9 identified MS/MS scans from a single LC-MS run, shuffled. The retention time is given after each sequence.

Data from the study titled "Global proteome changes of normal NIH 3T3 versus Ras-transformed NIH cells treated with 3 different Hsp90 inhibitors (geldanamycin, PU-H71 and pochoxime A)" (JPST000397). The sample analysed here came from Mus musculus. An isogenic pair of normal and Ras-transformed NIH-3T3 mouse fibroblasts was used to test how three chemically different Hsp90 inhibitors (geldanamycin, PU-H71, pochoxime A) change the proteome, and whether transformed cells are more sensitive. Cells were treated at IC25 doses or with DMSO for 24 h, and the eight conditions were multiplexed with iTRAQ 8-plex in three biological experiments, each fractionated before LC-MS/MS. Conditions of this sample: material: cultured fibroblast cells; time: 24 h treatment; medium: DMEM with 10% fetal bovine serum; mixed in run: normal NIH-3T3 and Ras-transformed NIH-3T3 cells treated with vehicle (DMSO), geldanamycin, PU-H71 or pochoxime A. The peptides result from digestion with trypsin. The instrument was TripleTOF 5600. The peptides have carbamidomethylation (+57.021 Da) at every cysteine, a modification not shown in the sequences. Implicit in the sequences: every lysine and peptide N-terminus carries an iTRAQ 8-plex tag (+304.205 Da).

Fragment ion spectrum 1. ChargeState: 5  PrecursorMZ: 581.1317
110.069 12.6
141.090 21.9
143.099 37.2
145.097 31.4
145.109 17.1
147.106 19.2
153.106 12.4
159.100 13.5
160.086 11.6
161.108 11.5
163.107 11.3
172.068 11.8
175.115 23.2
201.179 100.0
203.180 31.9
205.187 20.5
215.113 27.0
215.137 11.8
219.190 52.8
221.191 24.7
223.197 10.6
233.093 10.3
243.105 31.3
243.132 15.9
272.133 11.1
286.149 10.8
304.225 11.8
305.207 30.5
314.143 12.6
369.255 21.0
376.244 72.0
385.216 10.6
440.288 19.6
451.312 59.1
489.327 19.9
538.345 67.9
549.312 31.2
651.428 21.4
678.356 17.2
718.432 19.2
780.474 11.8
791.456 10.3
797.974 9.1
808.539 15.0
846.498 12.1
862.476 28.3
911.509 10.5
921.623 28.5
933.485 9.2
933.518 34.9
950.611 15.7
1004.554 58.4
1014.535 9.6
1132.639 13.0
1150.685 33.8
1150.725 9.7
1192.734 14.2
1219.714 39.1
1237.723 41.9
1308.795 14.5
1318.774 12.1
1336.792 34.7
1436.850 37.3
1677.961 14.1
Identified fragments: y1 +K 451.312 | y2 +S 538.345 | y3 +L 651.428 | y4 +E 780.474 | y5 +M 911.509 | b1 +A 376.244 | b2 +I 489.327 | b3 +K 921.623 | b5 +ND 1150.685 | b6 +S 1237.723 | b7 +V 1336.792 | b8(2+) +V 718.432 | b12 1677.961 | b6-H2O 1219.714 | b7-H2O 1318.774 | a7 1308.795 | internal-GGG 172.068 | internal-AGGG 243.105 | cleaved tag 305.207
Assignment: AIKNDSVVAGGGAIEMELSK (99%)
RT (min): 35.0

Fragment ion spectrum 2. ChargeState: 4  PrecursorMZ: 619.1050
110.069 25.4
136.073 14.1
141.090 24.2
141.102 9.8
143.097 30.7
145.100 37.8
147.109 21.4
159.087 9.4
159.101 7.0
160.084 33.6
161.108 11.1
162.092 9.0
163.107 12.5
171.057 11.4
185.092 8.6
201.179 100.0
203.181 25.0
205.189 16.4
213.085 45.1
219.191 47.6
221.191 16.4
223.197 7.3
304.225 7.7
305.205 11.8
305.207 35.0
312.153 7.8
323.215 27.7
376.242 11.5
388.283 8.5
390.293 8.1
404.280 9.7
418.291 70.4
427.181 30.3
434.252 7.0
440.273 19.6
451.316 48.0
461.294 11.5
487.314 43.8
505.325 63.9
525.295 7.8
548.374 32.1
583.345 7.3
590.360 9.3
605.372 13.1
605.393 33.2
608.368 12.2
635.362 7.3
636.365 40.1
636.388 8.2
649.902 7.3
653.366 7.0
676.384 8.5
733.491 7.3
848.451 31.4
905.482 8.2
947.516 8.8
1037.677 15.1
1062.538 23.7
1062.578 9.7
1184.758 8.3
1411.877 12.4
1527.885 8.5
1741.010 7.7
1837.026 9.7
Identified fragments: y1 +K 451.316 | y2 +P 548.374 | y3 +G 605.393 | y4 +K 1037.677 | y5 +F 1184.758 | y6(2+) +N 649.902 | y7 +L 1411.877 | y10 +DVD 1741.010 | b1 +I 418.291 | b2 +S 505.325 | b3 +M 636.365 | b5 +PD 848.451 | b6 +V 947.516 | b7 +D 1062.538 | b2-H2O 487.314 | a3 608.368 | internal-PDV 312.153 | internal-PDVD 427.181
Assignment: ISMPDVDLNFKGPK (98%)
RT (min): 37.2

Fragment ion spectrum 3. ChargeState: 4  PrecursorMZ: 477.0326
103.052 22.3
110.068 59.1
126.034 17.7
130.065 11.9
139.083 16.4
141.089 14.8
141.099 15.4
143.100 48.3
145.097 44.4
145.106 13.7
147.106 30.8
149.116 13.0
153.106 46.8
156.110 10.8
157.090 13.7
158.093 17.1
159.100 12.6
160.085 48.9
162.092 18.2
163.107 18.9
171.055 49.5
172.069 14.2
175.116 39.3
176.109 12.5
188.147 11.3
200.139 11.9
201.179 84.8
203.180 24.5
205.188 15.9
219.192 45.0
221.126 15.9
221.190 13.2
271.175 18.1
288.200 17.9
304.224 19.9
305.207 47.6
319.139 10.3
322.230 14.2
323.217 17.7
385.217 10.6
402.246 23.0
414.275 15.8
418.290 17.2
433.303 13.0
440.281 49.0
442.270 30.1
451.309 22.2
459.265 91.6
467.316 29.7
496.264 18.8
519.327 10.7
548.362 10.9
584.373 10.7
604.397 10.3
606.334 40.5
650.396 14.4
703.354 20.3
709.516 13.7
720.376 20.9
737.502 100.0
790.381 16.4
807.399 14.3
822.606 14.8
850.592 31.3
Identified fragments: y1 +R 175.116 | y2 +L 288.200 | y3 +N 402.246 | y4 +G 459.265 | y5 +F 606.334 | y6 +N 720.376 | y7 +S 807.399 | b1 +K 737.502 | b2 +L 850.592 | b6(2+) 650.396 | y1-NH3 158.093 | y2-NH3 271.175 | y3-NH3 385.217 | y6-NH3 703.354 | y7-NH3 790.381 | b3-H2O(2+) 467.316 | b5-H2O(2+) 584.373 | a1 709.516 | a2 822.606 | internal-NFG 319.139
Assignment: KLTFSNFGNLR (99%)
RT (min): 33.2

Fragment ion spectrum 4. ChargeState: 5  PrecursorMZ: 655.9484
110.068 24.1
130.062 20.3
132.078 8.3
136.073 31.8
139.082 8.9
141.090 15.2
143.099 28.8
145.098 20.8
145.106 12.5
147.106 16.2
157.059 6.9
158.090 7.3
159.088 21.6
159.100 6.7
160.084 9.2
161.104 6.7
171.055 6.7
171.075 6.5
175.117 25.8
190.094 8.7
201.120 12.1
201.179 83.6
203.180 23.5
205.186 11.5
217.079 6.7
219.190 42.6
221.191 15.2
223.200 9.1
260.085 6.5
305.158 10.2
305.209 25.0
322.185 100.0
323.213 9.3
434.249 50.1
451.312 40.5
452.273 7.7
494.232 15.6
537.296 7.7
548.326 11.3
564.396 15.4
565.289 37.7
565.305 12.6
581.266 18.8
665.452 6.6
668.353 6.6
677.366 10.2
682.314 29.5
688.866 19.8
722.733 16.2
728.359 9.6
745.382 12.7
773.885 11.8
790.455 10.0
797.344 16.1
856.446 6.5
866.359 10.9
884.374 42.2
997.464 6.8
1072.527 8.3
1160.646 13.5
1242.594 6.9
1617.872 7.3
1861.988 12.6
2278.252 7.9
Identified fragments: y1 +R 175.117 | y2 +F 322.185 | y4 +GD 494.232 | y5 +S 581.266 | y6 +T 682.314 | y7 +D 797.344 | y8 +S 884.374 | y9 +I 997.464 | b1 +E 434.249 | b2 +M 565.289 | b3 +Y 728.359 | b4 +K 1160.646 | b6(2+) +TD 688.866 | b10(3+) 722.733 | y1-NH3 158.090 | y2-NH3 305.158 | y8-H2O 866.359 | a2 537.296 | internal-SGD 260.085 | internal-DLEK 790.455 | Imm-Y 136.073 | cleaved tag 305.209
Assignment: EMYKTDLEKDIISDTSGDFR (99%)
RT (min): 40.9

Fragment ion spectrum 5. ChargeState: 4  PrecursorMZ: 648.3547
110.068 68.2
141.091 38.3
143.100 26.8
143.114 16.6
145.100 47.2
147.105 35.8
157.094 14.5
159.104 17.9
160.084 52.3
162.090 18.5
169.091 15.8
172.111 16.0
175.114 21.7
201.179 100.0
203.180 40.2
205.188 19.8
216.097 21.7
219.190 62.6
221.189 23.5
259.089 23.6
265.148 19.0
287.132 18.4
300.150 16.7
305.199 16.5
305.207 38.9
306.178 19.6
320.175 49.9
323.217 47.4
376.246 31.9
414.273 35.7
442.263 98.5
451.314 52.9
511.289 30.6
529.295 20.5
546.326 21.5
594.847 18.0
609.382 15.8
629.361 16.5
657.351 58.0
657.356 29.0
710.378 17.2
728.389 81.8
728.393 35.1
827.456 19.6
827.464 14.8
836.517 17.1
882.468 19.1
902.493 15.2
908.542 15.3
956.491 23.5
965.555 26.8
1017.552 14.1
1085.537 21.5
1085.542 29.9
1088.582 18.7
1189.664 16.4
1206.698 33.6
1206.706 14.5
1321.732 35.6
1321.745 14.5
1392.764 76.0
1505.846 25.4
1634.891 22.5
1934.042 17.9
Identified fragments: y1 +R 175.114 | y4 +QTK 836.517 | y5 +E 965.555 | y7 +QL 1206.706 | y8 +D 1321.732 | y9 +A 1392.764 | y10 +L 1505.846 | y11 +E 1634.891 | y12(2+) +E 882.468 | y14 +AV 1934.042 | b1 +H 442.263 | b2 +S 529.295 | b3 +Q 657.356 | b4 +A 728.393 | b5 +V 827.464 | b6 +E 956.491 | b7 +E 1085.542 | y7-NH3 1189.664 | y7-H2O(2+) 594.847 | b2-H2O 511.289 | b3-H2O(2+) 320.175 | b4-H2O 710.378 | a1 414.273 | a3 629.361 | internal-SQA 287.132 | internal-AVE 300.150
Assignment: HSQAVEELADQLEQTKR (99%)
RT (min): 32.6

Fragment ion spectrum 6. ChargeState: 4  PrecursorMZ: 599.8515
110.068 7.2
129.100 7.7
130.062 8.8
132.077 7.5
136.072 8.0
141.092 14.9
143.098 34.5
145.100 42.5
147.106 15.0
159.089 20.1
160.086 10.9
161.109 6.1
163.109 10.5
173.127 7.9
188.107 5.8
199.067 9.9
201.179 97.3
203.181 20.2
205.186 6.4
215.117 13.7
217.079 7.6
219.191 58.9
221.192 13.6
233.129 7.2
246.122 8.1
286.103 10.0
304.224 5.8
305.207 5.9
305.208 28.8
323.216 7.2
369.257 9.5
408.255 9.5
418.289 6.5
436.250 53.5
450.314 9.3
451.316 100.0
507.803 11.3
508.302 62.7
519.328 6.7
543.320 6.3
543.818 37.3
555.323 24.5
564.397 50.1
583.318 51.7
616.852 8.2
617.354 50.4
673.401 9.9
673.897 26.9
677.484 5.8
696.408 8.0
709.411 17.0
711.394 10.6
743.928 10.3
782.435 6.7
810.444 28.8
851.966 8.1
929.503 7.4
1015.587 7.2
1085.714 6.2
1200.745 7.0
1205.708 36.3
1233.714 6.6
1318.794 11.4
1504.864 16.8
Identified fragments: y1 +K 451.316 | y4 +TTK 1085.714 | y5 +D 1200.745 | b1 +M 436.250 | b2 +F 583.318 | b3 +I 696.408 | b5 +GG 810.444 | a1 408.255 | a2 555.323 | Imm-W 159.089
Assignment: MFIGGLSWDTTKK (99%)
RT (min): 37.9

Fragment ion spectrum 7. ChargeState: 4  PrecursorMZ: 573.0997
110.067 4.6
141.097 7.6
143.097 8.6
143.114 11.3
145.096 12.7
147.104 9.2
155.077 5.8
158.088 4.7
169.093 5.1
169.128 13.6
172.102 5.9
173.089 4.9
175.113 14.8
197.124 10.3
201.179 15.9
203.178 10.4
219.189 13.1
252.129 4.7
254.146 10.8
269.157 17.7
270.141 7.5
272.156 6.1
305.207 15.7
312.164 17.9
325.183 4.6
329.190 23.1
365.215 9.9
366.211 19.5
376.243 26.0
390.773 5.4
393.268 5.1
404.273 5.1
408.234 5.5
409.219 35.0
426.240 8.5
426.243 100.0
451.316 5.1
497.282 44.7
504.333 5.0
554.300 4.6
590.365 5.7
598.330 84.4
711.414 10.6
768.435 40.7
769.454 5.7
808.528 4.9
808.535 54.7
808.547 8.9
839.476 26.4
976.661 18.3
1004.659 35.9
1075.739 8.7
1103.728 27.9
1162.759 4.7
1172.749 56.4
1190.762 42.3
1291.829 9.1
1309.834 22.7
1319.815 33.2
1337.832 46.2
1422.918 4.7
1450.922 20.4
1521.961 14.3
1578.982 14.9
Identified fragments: y3 +PGR 329.190 | y4 +P 426.243 | y5 +A 497.282 | y6 +T 598.330 | y7 +I 711.414 | y8 +G 768.435 | y9 +A 839.476 | b1 +A 376.243 | b2 +K 808.547 | b4 +PV 1004.659 | b5 +V 1103.728 | b6 +S 1190.762 | b7 +F 1337.832 | b8 +I 1450.922 | b9 +A 1521.961 | b10 +G 1578.982 | y3-NH3 312.164 | y4-H2O 408.234 | y4-NH3 409.219 | b6-H2O 1172.749 | b7-H2O 1319.815 | a5 1075.739 | a7 1309.834 | a8 1422.918
Assignment: AKPVVSFIAGITAPPGR (99%)
RT (min): 42.6

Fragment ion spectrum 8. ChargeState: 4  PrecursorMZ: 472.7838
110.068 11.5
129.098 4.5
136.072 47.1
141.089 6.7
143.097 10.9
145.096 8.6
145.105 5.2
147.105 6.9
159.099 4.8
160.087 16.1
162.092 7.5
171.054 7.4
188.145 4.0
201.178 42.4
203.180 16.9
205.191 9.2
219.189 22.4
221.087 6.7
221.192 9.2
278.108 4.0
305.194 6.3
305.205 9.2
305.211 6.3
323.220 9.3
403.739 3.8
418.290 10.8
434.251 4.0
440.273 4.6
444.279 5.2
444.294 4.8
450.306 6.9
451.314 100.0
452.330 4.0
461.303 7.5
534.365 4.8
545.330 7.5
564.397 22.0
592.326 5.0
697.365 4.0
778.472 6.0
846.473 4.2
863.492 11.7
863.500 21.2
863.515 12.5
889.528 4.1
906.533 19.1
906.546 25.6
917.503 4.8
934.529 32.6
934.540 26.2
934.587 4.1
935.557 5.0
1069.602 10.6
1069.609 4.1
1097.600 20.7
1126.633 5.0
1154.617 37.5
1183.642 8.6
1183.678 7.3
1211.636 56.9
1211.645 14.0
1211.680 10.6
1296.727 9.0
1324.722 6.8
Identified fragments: y1 +K 451.314 | y2 +L 564.397 | b1 +R 461.303 | b4(2+) +TPF 403.739 | b5 +G 863.500 | b6 +A 934.540 | b7 +Y 1097.600 | b8 +G 1154.617 | b9 +G 1211.645 | b10 +L 1324.722 | b2-NH3 545.330 | b5-NH3 846.473 | b6-NH3 917.503 | a2 534.365 | a6 906.546 | a7 1069.602 | a9 1183.642 | a10 1296.727 | Imm-Y 136.072 | cleaved tag 305.211
Assignment: RTPFGAYGGLLK (99%)
RT (min): 32.6

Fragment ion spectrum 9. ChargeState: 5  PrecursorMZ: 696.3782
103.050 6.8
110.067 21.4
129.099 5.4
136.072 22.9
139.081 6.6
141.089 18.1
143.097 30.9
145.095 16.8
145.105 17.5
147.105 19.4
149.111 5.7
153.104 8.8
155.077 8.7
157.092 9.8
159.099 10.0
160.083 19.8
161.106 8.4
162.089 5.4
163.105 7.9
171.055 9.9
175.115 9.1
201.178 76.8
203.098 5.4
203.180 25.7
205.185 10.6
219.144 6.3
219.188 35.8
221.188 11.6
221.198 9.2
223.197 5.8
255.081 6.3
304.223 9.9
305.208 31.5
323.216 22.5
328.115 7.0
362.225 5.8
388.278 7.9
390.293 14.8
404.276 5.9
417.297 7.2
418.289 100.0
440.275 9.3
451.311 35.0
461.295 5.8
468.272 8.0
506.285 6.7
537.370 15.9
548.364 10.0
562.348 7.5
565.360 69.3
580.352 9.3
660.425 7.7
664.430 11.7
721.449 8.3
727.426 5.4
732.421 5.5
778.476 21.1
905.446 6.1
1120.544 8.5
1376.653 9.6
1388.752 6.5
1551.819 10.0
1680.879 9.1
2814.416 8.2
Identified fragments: y1 +K 451.311 | y2 +E 580.352 | y3 +F 727.426 | y8 1388.752 | y9 +Y 1551.819 | y10 +E 1680.879 | y11(2+) +E 905.446 | y18 2814.416 | b1 +I 418.289 | b2 +F 565.360 | b3 +V 664.430 | b4 +G 721.449 | b5 +G 778.476 | y2-H2O 562.348 | a1 390.293 | a2 537.370 | Imm-Y 136.072
Assignment: IFVGGIKEDTEEYNLRDYFEK (99%)
RT (min): 42.9